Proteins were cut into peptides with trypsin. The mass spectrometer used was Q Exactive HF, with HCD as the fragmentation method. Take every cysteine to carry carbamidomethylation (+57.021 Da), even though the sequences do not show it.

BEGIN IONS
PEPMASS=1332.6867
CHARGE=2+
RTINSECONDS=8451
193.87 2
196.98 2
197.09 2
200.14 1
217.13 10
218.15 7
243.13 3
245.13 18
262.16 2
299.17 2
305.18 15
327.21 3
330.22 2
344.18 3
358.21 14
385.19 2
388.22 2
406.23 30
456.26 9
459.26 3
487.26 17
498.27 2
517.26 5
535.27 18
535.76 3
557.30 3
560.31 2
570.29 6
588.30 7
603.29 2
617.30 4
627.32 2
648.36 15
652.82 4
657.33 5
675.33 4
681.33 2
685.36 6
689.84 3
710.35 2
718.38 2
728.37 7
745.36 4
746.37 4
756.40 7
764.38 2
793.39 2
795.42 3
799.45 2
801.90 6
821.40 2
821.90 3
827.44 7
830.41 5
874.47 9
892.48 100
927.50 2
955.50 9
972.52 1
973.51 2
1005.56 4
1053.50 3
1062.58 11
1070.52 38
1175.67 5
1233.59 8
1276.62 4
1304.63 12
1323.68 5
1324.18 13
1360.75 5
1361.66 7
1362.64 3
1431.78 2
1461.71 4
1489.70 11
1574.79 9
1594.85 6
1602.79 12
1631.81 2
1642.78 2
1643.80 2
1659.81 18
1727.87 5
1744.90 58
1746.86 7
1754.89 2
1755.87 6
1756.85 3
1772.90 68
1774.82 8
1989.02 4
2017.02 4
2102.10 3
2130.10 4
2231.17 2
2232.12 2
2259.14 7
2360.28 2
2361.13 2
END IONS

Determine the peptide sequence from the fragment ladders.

Converting the precursor at m/z 1332.6867 (2+) to neutral mass gives 2663.359 Da.

y series, reading in from the C-terminus, initial value water plus a proton (19.018):
y2 218.15: +199.13 = a gap that may be A + K (this step gives no order)
y3 305.18: +87.03 = S
y4 406.23: +101.05 = T
y5 535.27: +129.04 = E
y6 648.36: +113.09 = L/I
y7 795.42: +147.06 = F
y8 892.48: +97.06 = P
y9 1005.56: +113.08 = L/I
y10 1062.58: +57.02 = G
y11 1175.67: +113.09 = L/I
y13 1360.75: +185.08 = a gap that may be A + N, or G + Q (this step gives no order)
y14 1431.78: +71.03 = A
y15 1594.85: +163.07 = Y
Spacing between the final y ion and MH+: 1069.52 = an unresolved gap

Reading the b ions from the N-terminus, with a proton (1.007) as the start:
b? 327.21: +326.20 = an unresolved gap
b? 456.26: +129.05 = E
b? 557.30: +101.04 = T
b? 685.36: +128.06 = Q
b? 756.40: +71.04 = A
b? 827.44: +71.04 = A
b? 955.50: +128.06 = Q
b? 1070.52: +115.02 = D
b? 1233.59: +163.07 = Y
b? 1304.63: +71.04 = A
b? 1361.66: +57.03 = G
b? 1489.70: +128.04 = Q
b? 1602.79: +113.09 = L/I
b? 1659.81: +57.02 = G
b? 1772.90: +113.09 = L/I
b? 2017.02: +244.12 = a gap that may be F + P, or L/I + M (this step gives no order)
b? 2130.10: +113.08 = L/I
b? 2259.14: +129.04 = E

That gives [gap 326.20]ETQAAQDYAGQLGLPFLETS[gap 199.13]; these steps do not settle the rest. L is written for L/I.

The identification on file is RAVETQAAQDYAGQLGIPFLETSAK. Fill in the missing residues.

Gap 326.20 -> RAV (326.207)
Gap 199.13 -> AK (199.132)
Total: 2663.355 Da calculated, 2663.359 Da from the precursor.

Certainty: near certain, 99%
Fragment assignments: {"200.14": "y(2)-H2O", "217.13": "int. PF-CO", "218.15": "y(2)", "243.13": "int. LE", "245.13": "int. PF", "299.17": "int. GQL", "305.18": "y(3)", "327.21": "b(3)", "344.18": "int. LET", "358.21": "int. IPF", "388.22": "y(4)-H2O", "406.23": "y(4)", "456.26": "b(4)", "487.26": "int. PFLE", "517.26": "y(5)-H2O", "535.27": "y(5)", "557.30": "b(5)", "588.30": "int. PFLET", "648.36": "y(6)", "652.82": "b(12)²⁺", "675.33": "int. PFLETS", "681.33": "b(13)²⁺", "685.36": "b(6)", "745.36": "b(14)²⁺", "756.40": "b(7)", "793.39": "b(15)-NH3²⁺", "795.42": "y(7)", "799.45": "a(8)", "801.90": "b(15)²⁺", "821.40": "b(16)-H2O²⁺", "821.90": "b(16)-NH3²⁺", "827.44": "b(8)", "830.41": "b(16)²⁺", "874.47": "y(8)-H2O", "892.48": "y(8)", "927.50": "a(9)", "955.50": "b(9)", "1005.56": "y(9)", "1053.50": "b(10)-NH3", "1062.58": "y(10)", "1070.52": "b(10)", "1175.67": "y(11)", "1233.59": "b(11)", "1276.62": "a(12)", "1304.63": "b(12)", "1323.68": "precursor-H2O²⁺", "1324.18": "precursor-NH3²⁺", "1360.75": "y(13)", "1361.66": "b(13)", "1431.78": "y(14)", "1461.71": "a(14)", "1489.70": "b(14)", "1574.79": "a(15)", "1594.85": "y(15)", "1602.79": "b(15)", "1631.81": "a(16)", "1642.78": "b(16)-NH3", "1659.81": "b(16)", "1744.90": "a(17)", "1754.89": "b(17)-H2O", "1755.87": "b(17)-NH3", "1772.90": "b(17)", "1989.02": "a(19)", "2017.02": "b(19)", "2102.10": "a(20)", "2130.10": "b(20)", "2259.14": "b(21)"}